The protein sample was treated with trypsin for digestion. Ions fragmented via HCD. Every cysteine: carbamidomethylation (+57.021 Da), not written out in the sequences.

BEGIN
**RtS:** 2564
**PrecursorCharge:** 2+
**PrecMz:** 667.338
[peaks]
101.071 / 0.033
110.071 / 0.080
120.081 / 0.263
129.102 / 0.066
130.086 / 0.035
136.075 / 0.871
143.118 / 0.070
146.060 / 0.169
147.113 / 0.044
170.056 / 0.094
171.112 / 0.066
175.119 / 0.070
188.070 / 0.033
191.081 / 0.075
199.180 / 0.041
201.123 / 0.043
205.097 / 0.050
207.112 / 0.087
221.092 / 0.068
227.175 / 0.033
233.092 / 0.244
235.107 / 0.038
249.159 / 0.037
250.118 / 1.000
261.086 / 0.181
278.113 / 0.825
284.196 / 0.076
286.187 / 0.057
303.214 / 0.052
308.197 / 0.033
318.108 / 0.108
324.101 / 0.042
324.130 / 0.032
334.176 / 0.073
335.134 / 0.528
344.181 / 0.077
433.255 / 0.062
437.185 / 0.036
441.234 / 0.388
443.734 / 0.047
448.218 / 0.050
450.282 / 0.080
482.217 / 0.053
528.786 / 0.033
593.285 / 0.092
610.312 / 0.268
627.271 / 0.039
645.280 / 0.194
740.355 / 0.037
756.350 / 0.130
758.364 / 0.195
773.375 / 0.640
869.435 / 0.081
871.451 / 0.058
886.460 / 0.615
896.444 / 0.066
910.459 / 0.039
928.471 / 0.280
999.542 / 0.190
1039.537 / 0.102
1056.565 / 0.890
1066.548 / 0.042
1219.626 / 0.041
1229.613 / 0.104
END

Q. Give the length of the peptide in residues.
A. 10 amino acid residues.

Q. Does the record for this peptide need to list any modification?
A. No modification to report.

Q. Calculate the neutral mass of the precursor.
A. The value is 1332.661 Da, the product of (m/z − 1.00728) and 2.

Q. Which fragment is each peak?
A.
147.113,y1+
303.214,y2+
450.282,y3+
610.312,y4+
773.375,y5+
886.460,y6+
443.734,y6++
999.542,y7+
1056.565,y8+
528.786,y8++
1219.626,y9+
278.113,b2+
335.134,b3+
448.218,b4+
129.102,y1-H2O+
130.086,y1-NH3+
286.187,y2-NH3+
433.255,y3-NH3+
593.285,y4-NH3+
756.350,y5-NH3+
869.435,y6-NH3+
1039.537,y8-NH3+
261.086,b2-NH3+
318.108,b3-NH3+
250.118,a2+
143.118,internal GL-CO
171.112,internal GL
199.180,internal LL-CO
221.092,internal YG
227.175,internal LL
284.196,internal GLL
324.101,internal YC
334.176,internal YGL
437.185,internal LYC
627.271,internal YCFR
120.081,immonium F
136.075,immonium Y

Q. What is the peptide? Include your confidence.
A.
* NYGLLYCFRK (confidence 0.99)

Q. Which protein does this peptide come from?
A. Somatotropin (GH1, P01241), residues 185 to 194 (shared; other genes: 3).

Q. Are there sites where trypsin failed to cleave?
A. After R9; 1 in total.

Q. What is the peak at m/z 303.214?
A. It is y2+ at m/z 303.214: the last 2 residues (RK), charge 1+.